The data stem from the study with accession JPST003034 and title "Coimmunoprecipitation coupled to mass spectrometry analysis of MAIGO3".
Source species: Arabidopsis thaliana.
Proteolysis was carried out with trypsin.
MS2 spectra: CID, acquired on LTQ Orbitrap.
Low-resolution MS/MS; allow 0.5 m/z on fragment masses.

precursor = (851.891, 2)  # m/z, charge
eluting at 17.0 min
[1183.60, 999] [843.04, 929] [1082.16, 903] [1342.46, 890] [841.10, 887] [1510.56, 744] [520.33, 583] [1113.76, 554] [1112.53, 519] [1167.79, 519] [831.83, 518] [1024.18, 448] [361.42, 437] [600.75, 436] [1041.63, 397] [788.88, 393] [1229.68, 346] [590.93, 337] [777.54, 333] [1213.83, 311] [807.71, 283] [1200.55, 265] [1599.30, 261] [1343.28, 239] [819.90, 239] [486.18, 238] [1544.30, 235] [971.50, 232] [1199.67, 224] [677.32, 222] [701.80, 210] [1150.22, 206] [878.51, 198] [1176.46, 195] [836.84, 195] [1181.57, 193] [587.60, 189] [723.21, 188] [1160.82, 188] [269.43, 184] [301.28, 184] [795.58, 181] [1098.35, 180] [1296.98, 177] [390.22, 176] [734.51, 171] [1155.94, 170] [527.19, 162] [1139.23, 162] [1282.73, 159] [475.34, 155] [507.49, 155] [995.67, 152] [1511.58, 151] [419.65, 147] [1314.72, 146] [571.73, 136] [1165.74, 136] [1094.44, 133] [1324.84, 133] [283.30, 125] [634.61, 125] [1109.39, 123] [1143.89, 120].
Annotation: 1183.60 y10, 843.04 p-H2O++, 1342.46 b12, 841.10 b8, 520.33 b5, 1112.53 y9, 361.42 y3, 1229.68 b11, 1343.28 b12 isotope, 1098.35 b10, 734.51 y6, 1282.73 y11, 1094.44 y9-H2O
Top candidate: SDAM(+15.99)VASYQEMLSVR (confident, 99%)
Explained intensity: 33%
Cleavages seen: 8 of 14
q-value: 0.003
Neutral mass: 1701.767 Da
Stretches of unproven order: S1-M4, S7-Y8, S13-R15